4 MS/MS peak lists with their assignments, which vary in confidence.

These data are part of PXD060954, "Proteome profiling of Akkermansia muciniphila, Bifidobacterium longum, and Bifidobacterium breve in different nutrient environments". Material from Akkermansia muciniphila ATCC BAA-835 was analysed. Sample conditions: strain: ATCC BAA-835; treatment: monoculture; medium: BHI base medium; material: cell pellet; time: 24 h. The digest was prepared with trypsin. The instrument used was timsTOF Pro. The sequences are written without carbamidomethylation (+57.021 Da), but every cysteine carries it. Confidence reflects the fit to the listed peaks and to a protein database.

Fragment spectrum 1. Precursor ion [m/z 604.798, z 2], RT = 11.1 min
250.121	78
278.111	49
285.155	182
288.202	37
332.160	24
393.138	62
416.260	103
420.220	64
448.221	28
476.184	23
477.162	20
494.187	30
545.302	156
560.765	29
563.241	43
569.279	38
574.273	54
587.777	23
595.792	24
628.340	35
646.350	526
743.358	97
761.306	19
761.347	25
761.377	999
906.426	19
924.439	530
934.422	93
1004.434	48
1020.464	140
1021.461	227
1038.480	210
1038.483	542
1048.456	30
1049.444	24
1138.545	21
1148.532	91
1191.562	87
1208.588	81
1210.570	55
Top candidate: AVNYDTEQLR
ID confidence: 99%
Monoisotopic mass: 1207.5833 Da | Explained intensity: 79% | Bond coverage: 8 of 9
Annotation: 278.111 internal NY; 285.155 b3; 288.202 y2; 393.138 internal NYD; 416.260 y3; 420.220 a4; 448.221 b4; 494.187 internal NYDT; 545.302 y4; 560.765 y9-NH3^2; 563.241 b5; 569.279 y9^2; 595.792 precursor-H2O^2; 628.340 y5-H2O; 646.350 y5; 761.377 y6; 906.426 y7-H2O; 924.439 y7; 1020.464 y8-H2O; 1021.461 y8-NH3; 1038.483 y8; 1208.588 precursor

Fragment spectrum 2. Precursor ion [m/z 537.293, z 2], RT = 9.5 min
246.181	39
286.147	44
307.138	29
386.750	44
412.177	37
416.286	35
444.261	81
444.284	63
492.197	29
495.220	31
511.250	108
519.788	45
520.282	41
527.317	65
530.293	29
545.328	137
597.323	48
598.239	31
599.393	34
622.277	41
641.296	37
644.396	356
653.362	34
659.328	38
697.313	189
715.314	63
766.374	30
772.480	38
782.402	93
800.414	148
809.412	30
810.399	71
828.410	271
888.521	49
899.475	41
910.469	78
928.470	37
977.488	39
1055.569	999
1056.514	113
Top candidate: EGDKVEGIVK
ID confidence: 50%
Alternatives: EGDKVEGLVK [50%]
These differ only by I and L, which have the same mass.
Annotation under the best match: 246.181 y2; 386.750 y7^2; 412.177 b4-H2O; 416.286 y4; 444.261 y8^2; 511.250 b5-H2O; 527.317 y5-H2O; 545.328 y5; 644.396 y6; 697.313 b7-H2O; 800.414 a8; 810.399 b8-H2O; 828.410 b8

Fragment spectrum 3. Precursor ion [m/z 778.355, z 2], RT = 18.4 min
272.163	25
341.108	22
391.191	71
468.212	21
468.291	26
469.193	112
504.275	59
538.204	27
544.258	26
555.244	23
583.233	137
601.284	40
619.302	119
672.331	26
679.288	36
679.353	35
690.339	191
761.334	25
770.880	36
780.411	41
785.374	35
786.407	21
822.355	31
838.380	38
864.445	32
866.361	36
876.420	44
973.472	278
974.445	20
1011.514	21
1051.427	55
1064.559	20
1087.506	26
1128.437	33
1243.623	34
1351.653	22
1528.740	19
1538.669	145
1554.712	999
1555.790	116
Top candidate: (pyro)-QLEDNPWADIESR
ID confidence: 99%
Monoisotopic mass: 1554.6951 Da | Explained intensity: 37% | Bond coverage: 7 of 12
Annotation: 391.191 y3; 469.193 b4; 504.275 y4; 544.258 y9^2; 583.233 b5; 601.284 y5-H2O; 619.302 y5; 672.331 y6-H2O; 690.339 y6; 866.361 b7; 876.420 y7; 973.472 y8; 1087.506 y9

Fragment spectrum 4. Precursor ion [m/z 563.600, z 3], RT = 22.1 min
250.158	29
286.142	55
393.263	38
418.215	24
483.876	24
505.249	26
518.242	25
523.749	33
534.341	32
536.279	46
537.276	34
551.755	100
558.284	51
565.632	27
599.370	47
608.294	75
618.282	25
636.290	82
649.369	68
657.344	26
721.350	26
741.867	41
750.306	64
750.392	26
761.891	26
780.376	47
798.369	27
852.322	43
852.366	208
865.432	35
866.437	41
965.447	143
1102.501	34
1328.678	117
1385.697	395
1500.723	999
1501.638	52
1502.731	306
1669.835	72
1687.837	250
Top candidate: GMDGLLHITDMSWGR
ID confidence: 99%
Monoisotopic mass: 1687.7810 Da | Explained intensity: 60% | Bond coverage: 10 of 14
Annotation: 418.215 y3; 505.249 y4; 518.242 b10-H2O^2; 551.755 y9^2; 608.294 y10^2; 618.282 y5-H2O; 636.290 y5; 741.867 y13-H2O^2; 852.366 y7; 965.447 y8; 1102.501 y9; 1328.678 y11; 1385.697 y12; 1500.723 y13